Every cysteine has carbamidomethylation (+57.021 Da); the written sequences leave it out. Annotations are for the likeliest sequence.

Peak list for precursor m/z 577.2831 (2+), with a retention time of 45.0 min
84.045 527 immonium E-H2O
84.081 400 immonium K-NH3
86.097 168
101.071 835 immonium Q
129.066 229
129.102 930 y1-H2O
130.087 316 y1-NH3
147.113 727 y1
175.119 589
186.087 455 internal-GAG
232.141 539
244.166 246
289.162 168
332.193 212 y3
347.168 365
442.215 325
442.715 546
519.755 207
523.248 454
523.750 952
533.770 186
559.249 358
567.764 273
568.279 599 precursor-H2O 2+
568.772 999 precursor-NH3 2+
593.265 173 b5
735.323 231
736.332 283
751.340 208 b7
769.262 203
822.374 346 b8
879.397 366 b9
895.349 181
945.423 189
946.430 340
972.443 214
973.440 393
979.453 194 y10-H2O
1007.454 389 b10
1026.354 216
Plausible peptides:
1. RSYGETGAGQK [confident]
PTMs: none
Calculated monoisotopic mass: 1152.5523 Da
Mass error: -0.6 ppm
Explained intensity: 49%
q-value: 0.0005
Precursor neutral mass: 1152.552 Da
Residues the ladder does not order: R1-E5, T6-G7

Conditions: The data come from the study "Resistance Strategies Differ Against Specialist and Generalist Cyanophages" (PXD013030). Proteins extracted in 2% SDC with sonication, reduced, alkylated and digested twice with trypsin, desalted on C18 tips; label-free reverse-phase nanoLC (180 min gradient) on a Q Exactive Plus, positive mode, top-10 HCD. Experimental condition: organism: Synechococcus; treatment: cyanophage infection. The protease used was trypsin. Precursor fragmentation: HCD.